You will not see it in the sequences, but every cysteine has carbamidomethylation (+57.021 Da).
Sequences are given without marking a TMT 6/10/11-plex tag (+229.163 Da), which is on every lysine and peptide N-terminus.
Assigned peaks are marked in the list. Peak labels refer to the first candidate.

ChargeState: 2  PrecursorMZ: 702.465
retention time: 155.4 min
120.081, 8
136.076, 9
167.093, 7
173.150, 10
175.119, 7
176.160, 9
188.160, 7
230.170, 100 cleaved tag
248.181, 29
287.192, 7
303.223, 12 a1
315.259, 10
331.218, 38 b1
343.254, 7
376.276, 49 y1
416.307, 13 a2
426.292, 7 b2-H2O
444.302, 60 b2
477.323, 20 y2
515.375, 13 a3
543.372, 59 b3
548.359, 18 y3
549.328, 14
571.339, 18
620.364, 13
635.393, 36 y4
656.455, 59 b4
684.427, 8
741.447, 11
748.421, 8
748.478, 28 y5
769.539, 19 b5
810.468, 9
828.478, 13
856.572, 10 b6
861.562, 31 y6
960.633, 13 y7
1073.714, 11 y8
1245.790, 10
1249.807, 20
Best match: TLVLLSATK, confident, 99%
PTMs: only the fixed ones
Chemical formula: C59[13C]8H120N12[15N]2O17
Calculated monoisotopic mass: 1402.9165 Da
Matched intensity: 72%
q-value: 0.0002
Taxon: Homo sapiens
Order not shown by the fragments: none

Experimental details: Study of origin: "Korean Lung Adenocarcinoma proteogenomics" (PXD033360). This one is from Homo sapiens. Enzymatic digestion was performed using trypsin. Setup: Q Exactive, HCD.